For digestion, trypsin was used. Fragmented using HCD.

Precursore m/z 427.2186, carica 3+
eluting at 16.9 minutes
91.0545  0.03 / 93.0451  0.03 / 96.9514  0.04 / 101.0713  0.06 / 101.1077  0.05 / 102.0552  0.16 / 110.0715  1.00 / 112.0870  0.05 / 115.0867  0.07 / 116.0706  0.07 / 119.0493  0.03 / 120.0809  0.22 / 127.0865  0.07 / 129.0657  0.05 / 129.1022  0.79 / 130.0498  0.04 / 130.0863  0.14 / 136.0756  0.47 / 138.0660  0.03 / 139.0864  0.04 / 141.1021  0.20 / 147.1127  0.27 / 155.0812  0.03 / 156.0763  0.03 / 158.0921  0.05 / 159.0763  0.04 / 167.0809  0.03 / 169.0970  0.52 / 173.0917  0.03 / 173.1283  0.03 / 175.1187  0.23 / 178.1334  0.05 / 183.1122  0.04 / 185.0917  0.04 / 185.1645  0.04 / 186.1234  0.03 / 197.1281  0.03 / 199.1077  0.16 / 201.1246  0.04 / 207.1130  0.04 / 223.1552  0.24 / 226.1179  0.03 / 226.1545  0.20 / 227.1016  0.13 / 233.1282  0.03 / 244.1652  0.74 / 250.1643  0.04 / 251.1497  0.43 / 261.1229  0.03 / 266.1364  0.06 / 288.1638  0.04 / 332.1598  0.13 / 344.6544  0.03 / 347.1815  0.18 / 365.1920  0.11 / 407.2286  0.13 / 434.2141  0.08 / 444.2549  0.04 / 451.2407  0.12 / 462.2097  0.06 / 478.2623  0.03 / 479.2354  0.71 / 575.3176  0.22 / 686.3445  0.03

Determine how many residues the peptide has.
Peptide length = 11 residues.

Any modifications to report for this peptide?
No.

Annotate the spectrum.
147.1127 (y1+), 244.1652 (y2+), 407.2286 (y3+), 478.2623 (y4+), 575.3176 (y5+), 288.1638 (y5++), 251.1497 (b2+), 365.1920 (b3+), 479.2354 (b4+), 129.1022 (y1-H2O+), 130.0863 (y1-NH3+), 226.1545 (y2-H2O+), 686.3445 (y6-H2O+), 347.1815 (b3-H2O+), 462.2097 (b4-NH3+), 344.6544 (b6-NH3++), 223.1552 (a2+), 451.2407 (a4+), 141.1021 (int(PA-CO)), 169.0970 (int(PA)), 199.1077 (int(PE-CO)), 227.1016 (int(PE)), 233.1282 (int(YP-CO)), 261.1229 (int(YP)), 332.1598 (int(PAY)), 101.1077 (K immonium), 102.0552 (E immonium), 110.0715 (H immonium), 136.0756 (Y immonium)

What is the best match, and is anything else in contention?
  HLNNPEPAYPK: confident

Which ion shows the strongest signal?
The ion at m/z 110.0715 is H immonium, corresponding to the immonium ion of histidine.

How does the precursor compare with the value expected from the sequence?
Referenced to the computed m/z of 427.2192, the error is -1.3 ppm.

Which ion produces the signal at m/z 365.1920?
For m/z 365.1920, the assignment is b3+: the first 3 residues (HLN), charge 1+.

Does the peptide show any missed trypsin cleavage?
None.